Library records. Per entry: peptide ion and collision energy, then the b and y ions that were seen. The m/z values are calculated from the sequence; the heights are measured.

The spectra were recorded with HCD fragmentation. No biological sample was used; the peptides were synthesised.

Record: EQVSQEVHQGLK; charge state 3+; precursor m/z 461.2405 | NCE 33
147.113 <35> "y_1"
159.113 <9> "y_3^2+"
258.108 <19> "b_2"
260.197 <4> "y_2"
291.672 <12> "y_5^2+"
317.218 <15> "y_3"
341.206 <6> "y_6^2+"
357.177 <3> "b_3"
405.727 <11> "y_7^2+"
444.209 <11> "b_4"
445.277 <15> "y_4"
469.756 <15> "y_8^2+"
513.272 <100> "y_9^2+"
562.807 <21> "y_10^2+"
582.336 <34> "y_5"
681.404 <19> "y_6"
810.447 <27> "y_7"
1025.537 <3> "y_9"

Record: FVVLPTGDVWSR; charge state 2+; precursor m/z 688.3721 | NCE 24
175.119 <3> "y_1"
247.144 <33> "b_2"
346.213 <58> "b_3"
459.227 <21> "y_8^2+"
459.297 <12> "b_4"
515.769 <10> "y_9^2+"
547.299 <2> "y_4"
565.304 <2> "y_10^2+"
829.445 <2> "b_8"
917.448 <100> "y_8"
1030.532 <15> "y_9"
1129.600 <15> "y_10"

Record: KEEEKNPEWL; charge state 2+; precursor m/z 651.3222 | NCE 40
132.102 <46> "y_1"
258.145 <49> "b_2"
318.181 <100> "y_2"
387.187 <58> "b_3"
516.230 <54> "b_4"
544.277 <33> "y_4"
644.325 <74> "b_5"
758.368 <39> "b_6"
855.421 <28> "b_7"
984.463 <32> "b_8"

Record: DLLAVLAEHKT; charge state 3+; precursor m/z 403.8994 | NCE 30
120.066 <9> "y_1"
229.118 <75> "b_2"
248.160 <20> "y_2"
349.695 <46> "y_6^2+"
385.219 <47> "y_3"
399.229 <35> "y_7^2+"
413.239 <8> "b_4"
434.748 <25> "y_8^2+"
491.290 <21> "y_9^2+"
514.262 <14> "y_4"
585.299 <72> "y_5"
698.383 <100> "y_6"
797.452 <43> "y_7"
868.489 <27> "y_8"

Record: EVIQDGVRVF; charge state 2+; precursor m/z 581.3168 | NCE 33
166.086 <8> "y_1"
229.118 <47> "b_2"
265.155 <2> "y_2"
342.202 <5> "b_3"
410.719 <5> "y_7^2+"
421.256 <18> "y_3"
467.261 <4> "y_8^2+"
520.324 <6> "y_4"
577.346 <73> "y_5"
692.373 <89> "y_6"
820.431 <100> "y_7"
897.479 <3> "b_8"
933.515 <63> "y_8"
1032.584 <2> "y_9"

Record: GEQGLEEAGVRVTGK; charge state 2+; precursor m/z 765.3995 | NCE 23
147.113 <8> "y_1"
187.071 <10> "b_2"
204.134 <25> "y_2"
305.182 <24> "y_3"
315.130 <11> "b_3"
372.151 <12> "b_4"
404.250 <11> "y_4"
485.235 <24> "b_5"
560.352 <28> "y_5"
579.828 <3> "y_11^2+"
608.338 <26> "y_12^2+"
614.278 <24> "b_6"
659.420 <9> "y_6"
672.367 <100> "y_13^2+"
716.441 <48> "y_7"
736.889 <4> "y_14^2+"
787.478 <48> "y_8"
814.358 <17> "b_8"
916.521 <50> "y_9"
970.448 <11> "b_10"
1045.564 <55> "y_10"
1126.549 <8> "b_11"
1158.648 <4> "y_11"
1215.669 <23> "y_12"
1225.617 <15> "b_12"
1326.665 <15> "b_13"
1383.686 <4> "b_14"